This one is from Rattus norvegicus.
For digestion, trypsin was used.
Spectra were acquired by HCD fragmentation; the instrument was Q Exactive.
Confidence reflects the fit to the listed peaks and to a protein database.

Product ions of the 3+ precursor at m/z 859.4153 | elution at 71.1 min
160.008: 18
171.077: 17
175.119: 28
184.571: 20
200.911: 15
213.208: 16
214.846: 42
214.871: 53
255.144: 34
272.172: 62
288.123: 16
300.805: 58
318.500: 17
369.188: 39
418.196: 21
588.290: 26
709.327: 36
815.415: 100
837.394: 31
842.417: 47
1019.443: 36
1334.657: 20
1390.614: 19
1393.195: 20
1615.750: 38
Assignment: STQTVAVHHPQYGFSVQGEYQGR
ID confidence: fairly confident
Alternatives: none
Chemical formula: C113H166N34O36 | Precursor mass error: +1.4 ppm | Bond coverage: 7 of 22 | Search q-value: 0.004 | Stretches of unproven order: S1-T4, V5-A6, V7-H9, P10-Q11, Y12-V16, G18-G22
Fragment matches: 171.077 (b2-H2O+), 175.119 (y1+), 418.196 (b4+), 588.290 (b6+), 709.327 (y6+), 837.394 (y7+), 1390.614 (y12+), 1615.750 (y14+)